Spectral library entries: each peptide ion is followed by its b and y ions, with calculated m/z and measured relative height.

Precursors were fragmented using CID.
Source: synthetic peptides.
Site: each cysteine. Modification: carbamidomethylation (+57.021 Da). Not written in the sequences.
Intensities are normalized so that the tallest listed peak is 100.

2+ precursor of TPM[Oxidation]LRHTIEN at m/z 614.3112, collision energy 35
199.108 2 b2
262.103 5 y2
308.168 1 b5 2+
346.143 1 b3
375.187 4 y3
385.201 1 y6 2+
427.221 7 b7 2+
441.743 2 y7 2+
459.227 3 b4
476.235 3 y4
483.763 16 b8 2+
515.261 15 y8 2+
548.284 100 b9 2+
563.787 10 y9 2+
752.387 8 b6
769.395 7 y6
853.435 8 b7
882.479 6 y7
966.519 15 b8
1029.515 2 y8
1095.562 1 b9

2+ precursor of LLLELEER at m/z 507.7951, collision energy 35
175.119 1 y1
227.175 32 b2
273.648 1 y4 2+
304.162 6 y2
338.169 1 y5 2+
340.259 7 b3
394.711 15 y6 2+
433.204 14 y3
451.253 3 y7 2+
469.302 10 b4
546.288 22 y4
582.386 6 b5
675.331 30 y5
711.429 3 b6
788.415 100 y6
840.471 1 b7
901.499 3 y7

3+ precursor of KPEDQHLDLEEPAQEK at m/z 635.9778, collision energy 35
226.155 7 b2
235.616 1 b4 2+
238.129 1 y4 2+
276.155 5 y2
286.656 2 y5 2+
351.177 1 y6 2+
355.198 3 b3
368.175 25 b6 2+
404.214 5 y3
424.717 31 b7 2+
470.225 48 b4
472.240 7 y8 2+
475.251 7 y4
482.230 74 b8 2+
529.754 8 y9 2+
538.772 40 b9 2+
572.304 85 y5
586.296 4 y10 2+
598.283 11 b5
603.293 52 b10 2+
667.815 54 b11 2+
701.346 44 y6
716.341 6 b12 2+
718.854 33 y12 2+
735.342 33 b6
751.860 6 b13 2+
776.368 3 y13 2+
815.889 19 b14 2+
830.389 43 y7
840.889 12 y14 2+
848.426 6 b7
880.410 20 b15 2+
889.416 100 y15 2+
943.473 43 y8
963.453 6 b8
1058.500 62 y9
1076.537 1 b9
1171.584 12 y10
1205.580 2 b10
1308.643 1 y11
1334.622 3 b11
1502.712 1 b13

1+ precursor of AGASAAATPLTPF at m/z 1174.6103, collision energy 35
358.172 1 b5
364.187 2 y3
429.209 1 b6
477.271 1 y4
500.246 2 b7
574.324 45 y5
601.294 18 b8
675.371 13 y6
698.347 1 b9
746.408 2 y7
811.431 16 b10
817.445 2 y8
888.483 1 y9
912.479 100 b11
975.515 1 y10
1009.531 2 b12
1046.552 1 y11
1103.573 1 y12

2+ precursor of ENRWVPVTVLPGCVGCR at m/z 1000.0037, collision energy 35
335.150 1 y2
392.171 1 y3
400.194 5 b3
491.239 2 y4
509.252 3 y9 2+
541.293 2 b9 2+
586.273 4 b4
646.362 2 b11 2+
651.270 5 y5
674.872 3 b12 2+
685.342 7 b5
707.371 4 y13 2+
708.292 5 y6
782.394 2 b6
800.410 2 y14 2+
804.422 3 b14 2+
805.344 16 y7
878.461 8 y15 2+
881.463 2 b7
912.948 4 b16 2+
918.428 21 y8
935.482 100 y16 2+
982.510 97 b8
1017.497 2 y9
1081.579 4 b9
1118.545 6 y10
1194.663 11 b10
1217.613 2 y11
1314.666 39 y12
1348.737 1 b12
1413.734 6 y13
1508.768 2 b13
1599.813 12 y14
1607.836 3 b14
1664.858 1 b15
1755.915 1 y15
1824.888 7 b16

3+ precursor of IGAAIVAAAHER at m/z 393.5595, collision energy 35
171.113 5 b2
175.119 1 y1
221.114 1 y3 2+
242.150 2 b3
256.632 1 y4 2+
292.151 1 y5 2+
304.162 1 y2
313.187 3 b4
327.670 3 y6 2+
377.204 6 y7 2+
426.271 2 b5
433.746 11 y8 2+
438.259 1 b10 2+
441.220 2 y3
469.264 13 y9 2+
504.783 44 y10 2+
512.258 2 y4
525.340 1 b6
533.294 100 y11 2+
583.295 2 y5
596.377 1 b7
654.332 2 y6
667.414 1 b8
738.451 1 b9
753.400 1 y7
866.484 1 y8
875.510 1 b10